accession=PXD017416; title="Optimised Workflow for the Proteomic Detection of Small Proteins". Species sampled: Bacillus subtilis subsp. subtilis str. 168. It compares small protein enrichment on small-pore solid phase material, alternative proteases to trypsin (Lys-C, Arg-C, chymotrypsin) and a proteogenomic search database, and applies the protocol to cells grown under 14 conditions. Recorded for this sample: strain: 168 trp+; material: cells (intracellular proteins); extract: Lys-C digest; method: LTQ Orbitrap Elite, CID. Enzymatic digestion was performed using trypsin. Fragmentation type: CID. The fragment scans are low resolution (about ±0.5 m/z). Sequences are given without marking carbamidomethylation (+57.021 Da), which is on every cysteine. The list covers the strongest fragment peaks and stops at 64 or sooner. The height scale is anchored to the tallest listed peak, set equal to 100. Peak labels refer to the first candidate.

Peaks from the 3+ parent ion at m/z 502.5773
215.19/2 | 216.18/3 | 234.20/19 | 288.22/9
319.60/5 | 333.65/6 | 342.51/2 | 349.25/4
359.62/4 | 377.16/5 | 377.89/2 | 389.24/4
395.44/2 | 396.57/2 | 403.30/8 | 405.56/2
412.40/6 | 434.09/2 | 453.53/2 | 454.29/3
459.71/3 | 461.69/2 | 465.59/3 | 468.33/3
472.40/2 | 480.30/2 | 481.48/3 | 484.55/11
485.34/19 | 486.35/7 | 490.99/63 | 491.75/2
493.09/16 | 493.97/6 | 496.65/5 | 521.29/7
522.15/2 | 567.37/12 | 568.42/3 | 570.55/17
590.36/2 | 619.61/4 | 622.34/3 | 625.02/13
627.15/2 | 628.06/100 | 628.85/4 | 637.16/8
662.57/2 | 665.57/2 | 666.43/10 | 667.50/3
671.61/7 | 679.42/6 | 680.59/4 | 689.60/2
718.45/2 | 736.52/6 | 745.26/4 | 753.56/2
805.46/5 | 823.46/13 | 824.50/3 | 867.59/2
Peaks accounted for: 234.20 y2 +SK, 349.25 y3 +D, 521.29 y5 +GD, 622.34 y6 +T, 679.42 y7 +G, 736.52 y8 +G, 823.46 y9 +S, 412.40 y9 2+, 625.02 y13 2+, 689.60 y14 2+ +E, 718.45 y8-H2O, 805.46 y9-H2O, 567.37 b5-NH3, 666.43 b6-NH3, 484.55 b10-H2O 2+, 570.55 b12-H2O 2+, 628.06 b13-H2O 2+, 522.15 y5 iso1, 568.42 b5-NH3 iso1, 667.50 b6-NH3 iso1, 824.50 y9 iso1
Proposed peptide: QEGRLVSGGTGDDSK
Conf.: near certain, 99%
Monoisotopic mass: 1504.7118 Da
Error: -1.1 ppm
Bond coverage: 9 of 14
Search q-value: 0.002
Protein match: 1-pyrroline-5-carboxylate dehydrogenase 2 (putC, P94391)
Residues: 380-394
Protein's organism: Bacillus subtilis
Measured neutral mass: 1504.710 Da